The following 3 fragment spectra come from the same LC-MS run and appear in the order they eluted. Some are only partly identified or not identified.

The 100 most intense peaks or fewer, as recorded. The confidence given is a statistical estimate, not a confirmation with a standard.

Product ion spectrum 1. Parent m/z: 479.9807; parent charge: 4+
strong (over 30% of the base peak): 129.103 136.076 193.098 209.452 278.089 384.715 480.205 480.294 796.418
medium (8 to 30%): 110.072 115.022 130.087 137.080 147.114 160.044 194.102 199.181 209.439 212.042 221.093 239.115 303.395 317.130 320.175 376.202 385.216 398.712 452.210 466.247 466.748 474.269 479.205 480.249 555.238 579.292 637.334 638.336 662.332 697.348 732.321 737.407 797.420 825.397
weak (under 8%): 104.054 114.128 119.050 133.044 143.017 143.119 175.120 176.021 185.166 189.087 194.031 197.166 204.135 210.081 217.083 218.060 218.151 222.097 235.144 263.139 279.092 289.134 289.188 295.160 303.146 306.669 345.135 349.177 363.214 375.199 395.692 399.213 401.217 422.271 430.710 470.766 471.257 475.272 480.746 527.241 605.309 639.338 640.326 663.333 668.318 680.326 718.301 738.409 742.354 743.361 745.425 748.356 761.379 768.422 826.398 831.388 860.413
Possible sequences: not identified

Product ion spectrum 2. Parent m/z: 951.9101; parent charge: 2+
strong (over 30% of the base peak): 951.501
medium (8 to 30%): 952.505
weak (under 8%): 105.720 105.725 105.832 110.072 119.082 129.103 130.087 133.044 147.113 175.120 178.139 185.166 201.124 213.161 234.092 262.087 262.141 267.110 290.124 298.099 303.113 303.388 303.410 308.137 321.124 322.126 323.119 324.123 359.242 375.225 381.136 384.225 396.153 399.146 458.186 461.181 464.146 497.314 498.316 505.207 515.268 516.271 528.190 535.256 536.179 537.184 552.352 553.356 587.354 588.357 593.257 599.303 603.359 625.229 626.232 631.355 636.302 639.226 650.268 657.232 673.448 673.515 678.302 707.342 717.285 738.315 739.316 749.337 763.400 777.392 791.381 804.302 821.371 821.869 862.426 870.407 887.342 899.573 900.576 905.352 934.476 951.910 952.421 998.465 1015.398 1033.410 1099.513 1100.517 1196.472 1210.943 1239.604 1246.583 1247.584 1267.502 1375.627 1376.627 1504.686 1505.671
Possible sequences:
1. TC(cam)HEEFTQYATC(cam)LDK [0.99]
What each peak is:
110.072 → imm H
129.103 → y1-H2O
130.087 → y1-NH3
133.044 → imm C(cam)
147.113 → y1
234.092 → a2
262.087 → b2
262.141 → y2
375.225 → y3
381.136 → b3-H2O
396.153 → int(HEE)
399.146 → b3
528.190 → b4
535.256 → y4
636.302 → y5
639.226 → b5-H2O
657.232 → b5
707.342 → y6
804.302 → b6
821.371 → y13(2+)
821.869 → y13(2+) M+1
870.407 → y7
887.342 → b7-H2O
905.352 → b7
951.910 → prec(2+)
998.465 → y8
1015.398 → b8-H2O
1033.410 → b8
1099.513 → y9
1100.517 → y9 M+1
1196.472 → b9
1246.583 → y10
1247.584 → y10 M+1
1267.502 → b10
1375.627 → y11
1376.627 → y11 M+1

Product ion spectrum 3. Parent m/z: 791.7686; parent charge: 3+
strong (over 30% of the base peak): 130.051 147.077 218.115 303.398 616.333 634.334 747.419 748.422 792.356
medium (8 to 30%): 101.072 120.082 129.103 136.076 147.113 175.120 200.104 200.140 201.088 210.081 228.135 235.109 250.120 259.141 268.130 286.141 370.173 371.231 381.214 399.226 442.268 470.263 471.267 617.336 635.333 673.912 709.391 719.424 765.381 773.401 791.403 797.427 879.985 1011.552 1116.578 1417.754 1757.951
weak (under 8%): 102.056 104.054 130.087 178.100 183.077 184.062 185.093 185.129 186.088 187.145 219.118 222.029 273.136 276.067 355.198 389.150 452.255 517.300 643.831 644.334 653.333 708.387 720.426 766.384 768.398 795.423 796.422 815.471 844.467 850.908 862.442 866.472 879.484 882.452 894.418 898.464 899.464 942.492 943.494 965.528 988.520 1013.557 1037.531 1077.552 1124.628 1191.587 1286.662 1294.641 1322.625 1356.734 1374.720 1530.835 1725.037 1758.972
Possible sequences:
1. SRGVAYLPSGQSTLLNLPSTIAQ [0.99]
What each peak is:
101.072 → imm Q
130.051 → y1-NH3
136.076 → imm Y
147.077 → y1
185.093 → int(PS)
185.129 → int(IA)
186.088 → int(GQ)
200.104 → y2-H2O
200.140 → int(LN-CO)
201.088 → y2-NH3
218.115 → y2
219.118 → y2 M+1
228.135 → int(LN)
235.109 → int(AY)
268.130 → int(PST-H2O)
286.141 → int(PST)
355.198 → int(LPSG)
370.173 → int(PSGQ)
399.226 → int(LPST)
442.268 → int(TLLN)
470.263 → int(PSTIA)
616.333 → y6
617.336 → y6 M+1
634.334 → b6
635.333 → b6 M+1
643.831 → b13-H2O(2+)
644.334 → b13-H2O(2+) M+1
719.424 → a7
720.426 → a7 M+1
747.419 → b7
748.422 → b7 M+1
844.467 → b8
879.484 → b17(2+)
988.520 → b10
1116.578 → b11
1286.662 → b13-H2O
1417.754 → b14
1530.835 → b15
1757.951 → b17

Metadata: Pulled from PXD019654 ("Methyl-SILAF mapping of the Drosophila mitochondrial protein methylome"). Organism(s): Drosophila melanogaster. The study maps mitochondrial protein methylation in Drosophila larvae using stable isotope labelling of amino acids in flies (methyl-SILAF) on holidic food. These runs appear to test whether folate species contribute methyl groups to proteins: larvae were fed heavy-labelled serine and total lysates were compared with a background run. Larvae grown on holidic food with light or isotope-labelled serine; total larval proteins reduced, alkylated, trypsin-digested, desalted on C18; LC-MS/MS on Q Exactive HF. Cleaved with trypsin. Note that fragmentation was by HCD.